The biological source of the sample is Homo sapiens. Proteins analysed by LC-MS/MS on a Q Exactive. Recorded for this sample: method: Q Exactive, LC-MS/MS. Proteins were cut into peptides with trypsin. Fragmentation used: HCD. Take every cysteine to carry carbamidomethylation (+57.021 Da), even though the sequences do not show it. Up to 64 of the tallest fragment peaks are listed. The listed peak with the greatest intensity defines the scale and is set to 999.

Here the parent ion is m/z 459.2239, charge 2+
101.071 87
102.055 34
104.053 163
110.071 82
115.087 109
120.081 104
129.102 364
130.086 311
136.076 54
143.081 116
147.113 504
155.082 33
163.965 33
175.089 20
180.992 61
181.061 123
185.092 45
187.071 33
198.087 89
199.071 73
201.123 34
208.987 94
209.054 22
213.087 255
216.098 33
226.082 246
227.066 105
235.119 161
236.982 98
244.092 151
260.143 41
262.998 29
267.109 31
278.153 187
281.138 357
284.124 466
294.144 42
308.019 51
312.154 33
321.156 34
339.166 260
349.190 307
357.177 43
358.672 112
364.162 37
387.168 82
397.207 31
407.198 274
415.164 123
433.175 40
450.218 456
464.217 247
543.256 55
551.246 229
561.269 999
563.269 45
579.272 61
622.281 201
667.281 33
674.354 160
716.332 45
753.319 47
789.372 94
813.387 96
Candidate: QDLPDAMK [99%]
Modified residues: none
Elemental formula: C38H64N10O14S
Monoisotopic mass: 916.4324 Da
Backbone bonds with an ion: 6 of 7
Taxon: Homo sapiens
Precursor neutral mass: 916.433 Da
Peak labels:
147.113  y1
278.153  y2
349.190  y3
464.217  y4
561.269  y5
281.138  y5++
674.354  y6
244.092  b2
357.177  b3
129.102  y1-H2O
130.086  y1-NH3
260.143  y2-H2O
543.256  y5-H2O
226.082  b2-H2O
227.066  b2-NH3
339.166  b3-H2O
551.246  b5-H2O
622.281  b6-H2O
753.319  b7-H2O
101.071  a1
216.098  a2
450.218  parent-H2O++
185.092  PD-CO internal
187.071  DA internal
213.087  PD internal
284.124  PDA internal
397.207  LPDA internal
415.164  PDAM internal
104.053  immonium M